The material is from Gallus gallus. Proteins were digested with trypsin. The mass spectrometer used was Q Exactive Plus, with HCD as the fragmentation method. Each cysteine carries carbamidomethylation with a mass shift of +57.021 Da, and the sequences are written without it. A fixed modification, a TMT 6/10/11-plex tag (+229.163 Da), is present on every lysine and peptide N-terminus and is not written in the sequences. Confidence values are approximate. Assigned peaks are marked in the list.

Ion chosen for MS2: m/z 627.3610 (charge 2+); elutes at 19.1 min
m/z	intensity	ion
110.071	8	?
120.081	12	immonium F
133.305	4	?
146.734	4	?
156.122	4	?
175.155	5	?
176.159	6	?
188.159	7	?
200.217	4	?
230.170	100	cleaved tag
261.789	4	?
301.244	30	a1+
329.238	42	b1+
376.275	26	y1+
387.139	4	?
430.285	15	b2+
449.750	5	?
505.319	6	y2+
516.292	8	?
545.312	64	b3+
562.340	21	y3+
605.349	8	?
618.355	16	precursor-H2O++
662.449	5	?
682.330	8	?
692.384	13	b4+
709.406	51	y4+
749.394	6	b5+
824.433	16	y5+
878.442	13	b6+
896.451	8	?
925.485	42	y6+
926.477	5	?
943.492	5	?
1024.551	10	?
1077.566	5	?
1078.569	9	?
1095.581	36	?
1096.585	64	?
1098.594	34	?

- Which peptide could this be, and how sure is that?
  VTDFGEK
Est. probability: 0.99

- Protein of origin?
  Dynein heavy chain, cytosolic (DYNC1H1, F1NKL4), residues 235 to 241.

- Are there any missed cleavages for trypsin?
  None present.

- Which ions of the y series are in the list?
  y1, y2, y3, y4, y5 and y6.